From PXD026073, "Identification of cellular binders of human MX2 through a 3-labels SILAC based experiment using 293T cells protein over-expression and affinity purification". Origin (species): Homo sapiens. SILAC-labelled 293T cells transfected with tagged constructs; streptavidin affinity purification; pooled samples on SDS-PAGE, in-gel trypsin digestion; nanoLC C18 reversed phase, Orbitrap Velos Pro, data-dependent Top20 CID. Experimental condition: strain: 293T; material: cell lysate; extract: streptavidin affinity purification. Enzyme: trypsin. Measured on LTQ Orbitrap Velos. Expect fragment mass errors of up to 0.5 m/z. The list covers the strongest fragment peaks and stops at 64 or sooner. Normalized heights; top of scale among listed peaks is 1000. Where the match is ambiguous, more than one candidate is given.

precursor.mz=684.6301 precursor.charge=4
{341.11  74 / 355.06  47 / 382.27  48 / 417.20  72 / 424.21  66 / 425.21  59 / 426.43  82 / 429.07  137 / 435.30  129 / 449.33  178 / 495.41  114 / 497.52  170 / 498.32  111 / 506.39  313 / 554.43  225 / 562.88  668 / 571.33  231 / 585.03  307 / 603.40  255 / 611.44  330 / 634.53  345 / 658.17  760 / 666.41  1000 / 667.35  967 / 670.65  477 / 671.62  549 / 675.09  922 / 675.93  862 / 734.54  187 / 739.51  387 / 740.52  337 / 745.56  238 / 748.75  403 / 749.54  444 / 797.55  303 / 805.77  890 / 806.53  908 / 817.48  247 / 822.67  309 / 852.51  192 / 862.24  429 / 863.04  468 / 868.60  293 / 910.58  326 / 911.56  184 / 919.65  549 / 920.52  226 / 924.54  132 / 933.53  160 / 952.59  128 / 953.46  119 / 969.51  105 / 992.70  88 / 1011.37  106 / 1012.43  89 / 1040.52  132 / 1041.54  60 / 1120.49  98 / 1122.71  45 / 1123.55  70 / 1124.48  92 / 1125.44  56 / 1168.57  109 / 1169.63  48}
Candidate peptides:
1) QFTPPLLGPMSPLNPLVQITVC[Carbamidomethyl]ISI: very low
2) DVTTK[Label:13C(6)15N(2)]LGEAAQLSC[Carbamidomethyl]QIVGR[Label:13C(6)15N(4)]PLPDIK[Label:13C(6)15N(2)]: very low
Precursor neutral mass: 2734.491 Da
Peak assignments (top candidate): b5 571.33; b6-18 666.41; b7 797.55; b16^2 852.51; y8 933.53